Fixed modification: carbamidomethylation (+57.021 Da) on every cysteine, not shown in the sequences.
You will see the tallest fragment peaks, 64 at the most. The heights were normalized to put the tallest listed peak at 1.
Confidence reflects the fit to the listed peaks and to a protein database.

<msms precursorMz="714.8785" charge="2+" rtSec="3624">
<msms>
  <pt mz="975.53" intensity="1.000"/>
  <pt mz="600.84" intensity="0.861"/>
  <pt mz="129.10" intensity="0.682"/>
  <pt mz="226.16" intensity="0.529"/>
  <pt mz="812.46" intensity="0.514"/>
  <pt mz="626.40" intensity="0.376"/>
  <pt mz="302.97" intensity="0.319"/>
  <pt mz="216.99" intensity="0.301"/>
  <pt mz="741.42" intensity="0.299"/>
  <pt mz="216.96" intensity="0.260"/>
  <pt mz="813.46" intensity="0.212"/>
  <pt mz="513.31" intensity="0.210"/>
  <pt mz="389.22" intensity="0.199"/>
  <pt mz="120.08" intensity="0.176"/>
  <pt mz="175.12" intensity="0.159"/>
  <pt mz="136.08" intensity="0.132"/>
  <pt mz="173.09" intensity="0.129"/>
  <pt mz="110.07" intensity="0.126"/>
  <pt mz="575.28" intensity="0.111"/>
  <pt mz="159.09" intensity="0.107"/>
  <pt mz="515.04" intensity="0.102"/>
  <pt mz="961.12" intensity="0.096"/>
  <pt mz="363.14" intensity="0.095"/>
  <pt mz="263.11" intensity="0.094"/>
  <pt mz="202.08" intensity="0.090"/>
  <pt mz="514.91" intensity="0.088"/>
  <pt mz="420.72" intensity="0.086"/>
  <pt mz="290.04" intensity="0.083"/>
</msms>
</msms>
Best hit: [+42.0106]-ADPKYADLPGIAR
How sure: very strong
PTMs: acetylation on the N-terminus | Elemental formula: C64H101N17O20 | Precursor mass error: +1.1 ppm | Explained intensity: 59% | Bonds covered: 7 of 12 | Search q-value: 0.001 | Organism: Homo sapiens | Observed mass: 1427.742 Da
Annotation: 175.12: y1 +R; 513.31: y5; 626.40: y6 +L; 741.42: y7 +D; 812.46: y8 +A; 975.53: y9 +Y; 600.84: y11^2 +PK; 226.16: int PK; 389.22: int PKY; 575.28: int PKYAD; 136.08: Y immonium

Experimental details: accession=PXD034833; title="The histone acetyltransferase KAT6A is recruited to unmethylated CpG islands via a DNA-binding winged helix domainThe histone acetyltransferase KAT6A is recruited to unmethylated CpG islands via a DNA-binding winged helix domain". Species: Homo sapiens. Experimental condition: strain: HEK293; material: cells; extract: FLAG immunoprecipitation. Peptides were generated by digestion with trypsin. Spectra were acquired by HCD fragmentation; the instrument was Q Exactive HF.